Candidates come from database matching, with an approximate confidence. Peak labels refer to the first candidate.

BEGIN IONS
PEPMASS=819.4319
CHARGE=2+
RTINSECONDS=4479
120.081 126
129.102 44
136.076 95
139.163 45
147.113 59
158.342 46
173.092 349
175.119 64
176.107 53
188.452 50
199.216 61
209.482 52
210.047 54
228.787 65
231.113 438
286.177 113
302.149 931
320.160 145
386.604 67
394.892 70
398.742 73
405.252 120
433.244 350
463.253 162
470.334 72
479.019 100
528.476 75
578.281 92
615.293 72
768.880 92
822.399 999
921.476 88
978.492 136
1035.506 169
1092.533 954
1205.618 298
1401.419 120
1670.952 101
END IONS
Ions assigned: 120.081 [immonium F], 129.102 [y1-H2O+], 147.113 [y1+], 173.092 [internal TA], 231.113 [b2-H2O+], 286.177 [internal TAL], 302.149 [b3-H2O+], 320.160 [b3+], 405.252 [a4+], 433.244 [b4+], 463.253 [y4+], 578.281 [y5+], 822.399 [y7+], 921.476 [y8+], 978.492 [y9+], 1035.506 [y10+], 1092.533 [y11+], 1205.618 [y12+]
Best hit: FTALIGGGVPFDSQTK
Probability correct: 99%
Elemental formula: C75H116N18O23 | Explained intensity: 80% | Cleavages seen: 10 of 15 | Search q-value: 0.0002 | From protein: Lipoprotein (THSYN_28560, A0A2K8UFZ8) | Protein's organism: Candidatus Thiodictyon | Residues the ladder does not order: F1-A3, P10-F11, S13-T15

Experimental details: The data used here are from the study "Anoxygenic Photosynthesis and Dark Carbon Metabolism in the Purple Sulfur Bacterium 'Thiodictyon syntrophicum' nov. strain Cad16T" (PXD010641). organism=Candidatus Thiodictyon syntrophicum str. Cad16. Experimental condition: strain: Cad16T; genome: GCA_002813775.1; material: cells from in situ dialysis bag culture; medium: autotrophic Pfennig's medium II; setting: Lake Cadagno chemocline, in situ. enzyme=trypsin. The spectra come from Q Exactive, and fragmentation was by HCD.